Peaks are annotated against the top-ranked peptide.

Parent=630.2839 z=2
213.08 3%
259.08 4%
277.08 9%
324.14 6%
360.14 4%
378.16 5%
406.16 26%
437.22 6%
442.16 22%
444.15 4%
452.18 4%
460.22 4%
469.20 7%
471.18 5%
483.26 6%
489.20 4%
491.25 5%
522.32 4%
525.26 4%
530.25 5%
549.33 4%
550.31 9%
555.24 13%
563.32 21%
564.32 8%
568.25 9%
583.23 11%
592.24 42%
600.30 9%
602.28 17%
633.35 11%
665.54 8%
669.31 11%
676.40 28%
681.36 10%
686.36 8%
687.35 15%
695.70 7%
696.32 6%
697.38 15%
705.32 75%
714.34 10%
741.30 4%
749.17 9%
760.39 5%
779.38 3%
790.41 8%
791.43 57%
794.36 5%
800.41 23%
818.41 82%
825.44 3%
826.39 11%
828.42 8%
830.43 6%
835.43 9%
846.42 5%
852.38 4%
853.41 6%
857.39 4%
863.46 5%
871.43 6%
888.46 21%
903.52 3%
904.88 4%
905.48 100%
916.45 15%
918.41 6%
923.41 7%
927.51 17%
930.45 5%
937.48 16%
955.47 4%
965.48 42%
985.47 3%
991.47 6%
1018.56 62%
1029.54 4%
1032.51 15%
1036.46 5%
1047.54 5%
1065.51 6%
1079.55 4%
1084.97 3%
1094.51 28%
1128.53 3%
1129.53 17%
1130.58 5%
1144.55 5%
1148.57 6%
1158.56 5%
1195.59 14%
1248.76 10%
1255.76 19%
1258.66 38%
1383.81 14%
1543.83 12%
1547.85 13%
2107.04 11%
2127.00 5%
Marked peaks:
ion	m/z
y3	442.16
y4	555.24
y7	991.47
y8	1128.53
b3	406.16
b4	592.24
b5	705.32
b6	818.41
b7	965.48
b8	1094.51
y2-H2O	277.08
y4-CH4SO	491.25
b6-H2O	800.41
a3	378.16
a6	790.41
a7	937.48
internal-HWL	437.22
internal-HWLL	550.31
Call: MHHWLLFEM(+15.99) - very high, 99%
PTMs: oxidation on M9
Chemical formula: C59H82N14O13S2
Calculated mass: 1258.5627 Da
Precursor error: -7.5 ppm
Intensity explained: 32%
Bonds covered: 8 of 8
Organism: Homo sapiens
Neutral mass: 1258.553 Da
Order taken from the database: none

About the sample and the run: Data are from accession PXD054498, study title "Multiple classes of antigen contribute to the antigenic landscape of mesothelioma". The sample originates from Homo sapiens. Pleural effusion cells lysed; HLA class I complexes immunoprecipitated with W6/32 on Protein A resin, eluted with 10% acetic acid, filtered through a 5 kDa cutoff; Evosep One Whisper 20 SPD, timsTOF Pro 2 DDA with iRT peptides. The sample: material: pleural effusion cells; clinical group: epithelioid malignant pleural mesothelioma; extract: HLA class I peptides (W6/32 immunoprecipitation). No protease was used to prepare these peptides. Mass spectrometer used: Bruker Daltonics timsTOF series.